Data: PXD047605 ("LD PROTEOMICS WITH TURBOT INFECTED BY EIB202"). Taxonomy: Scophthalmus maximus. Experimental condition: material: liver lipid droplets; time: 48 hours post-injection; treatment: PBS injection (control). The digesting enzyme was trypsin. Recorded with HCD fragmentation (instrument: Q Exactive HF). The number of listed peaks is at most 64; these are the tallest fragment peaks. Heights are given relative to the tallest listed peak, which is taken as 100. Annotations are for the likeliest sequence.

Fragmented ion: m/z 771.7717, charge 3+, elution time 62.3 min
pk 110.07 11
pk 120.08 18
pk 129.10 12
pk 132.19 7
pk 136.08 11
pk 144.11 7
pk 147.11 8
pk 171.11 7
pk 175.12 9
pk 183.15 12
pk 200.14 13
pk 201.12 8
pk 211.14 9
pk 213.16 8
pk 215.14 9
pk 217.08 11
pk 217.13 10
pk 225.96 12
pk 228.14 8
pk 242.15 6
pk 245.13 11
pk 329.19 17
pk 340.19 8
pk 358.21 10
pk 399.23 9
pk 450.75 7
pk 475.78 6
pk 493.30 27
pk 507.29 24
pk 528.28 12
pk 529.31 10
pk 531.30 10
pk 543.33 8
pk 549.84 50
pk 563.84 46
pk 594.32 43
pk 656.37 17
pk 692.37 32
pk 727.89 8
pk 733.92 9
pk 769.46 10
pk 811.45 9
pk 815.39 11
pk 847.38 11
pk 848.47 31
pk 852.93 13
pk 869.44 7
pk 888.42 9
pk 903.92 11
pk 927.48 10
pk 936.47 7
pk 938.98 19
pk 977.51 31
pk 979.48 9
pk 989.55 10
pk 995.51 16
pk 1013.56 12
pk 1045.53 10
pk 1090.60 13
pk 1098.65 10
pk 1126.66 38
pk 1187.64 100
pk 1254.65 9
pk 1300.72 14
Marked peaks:
m/z 175.12: y1
m/z 329.19: y3
m/z 529.31: y5
m/z 692.37: y6
m/z 848.47: y8
m/z 977.51: y9
m/z 1090.60: y10
m/z 1187.64: y11
m/z 594.32: y11^2
m/z 1300.72: y12
m/z 399.23: b3
m/z 528.28: b4
m/z 656.37: b5
m/z 450.75: b7^2
m/z 1013.56: b8
m/z 507.29: b8^2
m/z 1126.66: b9
m/z 563.84: b9^2
m/z 183.15: LP-CO internal
m/z 201.12: SI internal
m/z 211.14: LP internal
m/z 217.13: PF-CO internal
m/z 245.13: PF internal
m/z 340.19: PIE internal
m/z 358.21: PFL internal
m/z 120.08: F immonium
m/z 136.08: Y immonium
Possible peptides:
#1 RELEKPFLLPIEGVYSIPGR (near certain)
Mods: none; Monoisotopic mass: 2312.2893 Da; Error: +1.7 ppm; Share of listed intensity explained: 57%; Cleavages seen: 13 of 19